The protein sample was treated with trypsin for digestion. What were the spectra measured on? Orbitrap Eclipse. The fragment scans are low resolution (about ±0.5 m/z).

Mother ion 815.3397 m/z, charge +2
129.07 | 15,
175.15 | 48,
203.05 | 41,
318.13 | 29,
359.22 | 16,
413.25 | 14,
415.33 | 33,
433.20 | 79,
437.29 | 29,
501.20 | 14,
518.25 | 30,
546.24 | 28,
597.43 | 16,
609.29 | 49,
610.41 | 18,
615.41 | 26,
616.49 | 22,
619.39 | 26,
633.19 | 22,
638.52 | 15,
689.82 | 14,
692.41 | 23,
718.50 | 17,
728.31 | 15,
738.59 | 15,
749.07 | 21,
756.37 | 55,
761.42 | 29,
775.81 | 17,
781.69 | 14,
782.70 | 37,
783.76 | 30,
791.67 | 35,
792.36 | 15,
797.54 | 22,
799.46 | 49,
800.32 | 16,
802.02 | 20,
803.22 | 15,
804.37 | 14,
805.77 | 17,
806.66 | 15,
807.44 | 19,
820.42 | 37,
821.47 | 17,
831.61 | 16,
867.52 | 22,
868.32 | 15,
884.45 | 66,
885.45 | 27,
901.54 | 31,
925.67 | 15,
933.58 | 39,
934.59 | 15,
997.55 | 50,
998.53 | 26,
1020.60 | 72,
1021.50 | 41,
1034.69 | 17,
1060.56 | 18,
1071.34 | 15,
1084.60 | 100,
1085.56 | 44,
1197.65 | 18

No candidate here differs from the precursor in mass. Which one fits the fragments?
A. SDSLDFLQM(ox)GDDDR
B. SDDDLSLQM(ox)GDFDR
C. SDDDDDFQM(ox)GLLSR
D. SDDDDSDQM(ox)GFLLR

Candidate B, SDDDLSLQM(ox)GDFDR.

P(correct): 0.99
Annotation:
y3 437.29
y5 609.29
y6 756.37
y7 884.45
y8 997.55
y9 1084.60
y10 1197.65
b2 203.05
b3 318.13
b4 433.20
b5 546.24
b6 633.19
b7-H2O 728.31
b10-H2O 1060.56
a5 518.25
y1 or a2 175.15
y5 M+1 610.41
y7 M+1 885.45
y8 M+1 998.53
y9 M+1 1085.56